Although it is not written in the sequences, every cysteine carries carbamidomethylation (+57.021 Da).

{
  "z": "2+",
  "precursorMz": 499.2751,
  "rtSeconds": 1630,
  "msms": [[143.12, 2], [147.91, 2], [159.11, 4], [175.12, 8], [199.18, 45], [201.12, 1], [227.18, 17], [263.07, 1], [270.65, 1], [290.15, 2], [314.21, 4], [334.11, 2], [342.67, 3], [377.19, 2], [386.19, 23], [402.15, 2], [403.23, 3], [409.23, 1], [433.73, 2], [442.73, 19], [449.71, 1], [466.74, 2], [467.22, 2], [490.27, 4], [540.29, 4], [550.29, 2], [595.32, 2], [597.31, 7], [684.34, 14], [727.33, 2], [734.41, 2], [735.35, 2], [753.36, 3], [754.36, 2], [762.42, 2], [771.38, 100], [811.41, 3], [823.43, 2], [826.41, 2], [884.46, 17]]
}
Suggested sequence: ILSSGHIDR (confidence 0.99)
Calculated monoisotopic mass: 996.5352 Da
Precursor error: +0.4 ppm
Share of listed intensity explained: 90%
Backbone bonds with an ion: 8 of 8
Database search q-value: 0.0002
Source protein: Large ribosomal subunit protein uL15 (rplO, Q3ZZQ5)
Protein positions: 111-119
Protein's organism: Dehalococcoides mccartyi
Neutral mass: 996.536 Da
Peak labels: 175.12 = y1, 199.18 = a2, 201.12 = int. LS, 227.18 = b2, 270.65 = y4^2, 290.15 = y2, 314.21 = b3, 342.67 = y6^2, 377.19 = y7-18^2, 386.19 = y7^2, 403.23 = y3, 433.73 = y8-18^2, 442.73 = y8^2, 490.27 = precursor-18^2, 540.29 = y4, 595.32 = b6, 597.31 = y5, 684.34 = y6, 753.36 = y7-18, 754.36 = y7-17, 771.38 = y7, 823.43 = b8, 884.46 = y8

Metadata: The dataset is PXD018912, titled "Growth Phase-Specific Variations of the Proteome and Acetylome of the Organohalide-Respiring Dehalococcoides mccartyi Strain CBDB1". The analysed material came from Dehalococcoides mccartyi CBDB1. Experimental condition: strain: CBDB1; material: cells; medium: carbonate-buffered synthetic medium with acetate, hydrogen and 1,2,3-trichlorobenzene. The digestion used trypsin.